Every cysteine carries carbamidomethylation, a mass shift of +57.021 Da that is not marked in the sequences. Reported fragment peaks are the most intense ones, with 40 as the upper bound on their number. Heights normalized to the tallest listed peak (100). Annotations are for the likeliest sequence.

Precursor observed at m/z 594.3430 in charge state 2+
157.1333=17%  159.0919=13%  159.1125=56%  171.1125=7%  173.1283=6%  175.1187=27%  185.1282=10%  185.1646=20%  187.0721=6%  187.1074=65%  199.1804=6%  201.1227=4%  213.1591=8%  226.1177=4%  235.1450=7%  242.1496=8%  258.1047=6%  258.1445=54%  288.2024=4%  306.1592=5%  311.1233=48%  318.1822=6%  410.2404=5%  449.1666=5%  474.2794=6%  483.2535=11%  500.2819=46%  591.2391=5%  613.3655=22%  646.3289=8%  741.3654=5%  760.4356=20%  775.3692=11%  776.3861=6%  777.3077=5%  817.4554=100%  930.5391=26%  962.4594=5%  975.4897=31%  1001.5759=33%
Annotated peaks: 175.1187 is y1, 500.2819 is y4, 613.3655 is y5, 760.4356 is y6, 817.4554 is y7, 930.5391 is y8, 1001.5759 is y9, 187.1074 is b2, 258.1445 is b3, 483.2535 is y4-NH3, 410.2404 is b5-H2O, 159.1125 is a2, 157.1333 is int. AL-CO, 171.1125 is int. VA, 185.1282 is int. AL, 242.1496 is int. ALG, 318.1822 is int. LGF
ID: SVALGFLPVER
Confidence: firm, 99%
Backbone bonds with an ion: 7 of 10; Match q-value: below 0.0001; Protein: Aminomethyl transferase family protein (SPO1628, Q5LSY6); Order not fixed by the main ion series: S1-V2, P8-E10

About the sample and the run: Species listed for the study: Alteromonas macleodii and Ruegeria pomeroyi DSS-3. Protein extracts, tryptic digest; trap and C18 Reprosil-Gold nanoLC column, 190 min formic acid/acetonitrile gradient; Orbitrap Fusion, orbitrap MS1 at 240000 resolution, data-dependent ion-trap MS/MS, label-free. Recorded for this sample: strain: DSS-3; material: cells; medium: acetate. enzyme=trypsin. MS/MS acquired on Orbitrap Fusion.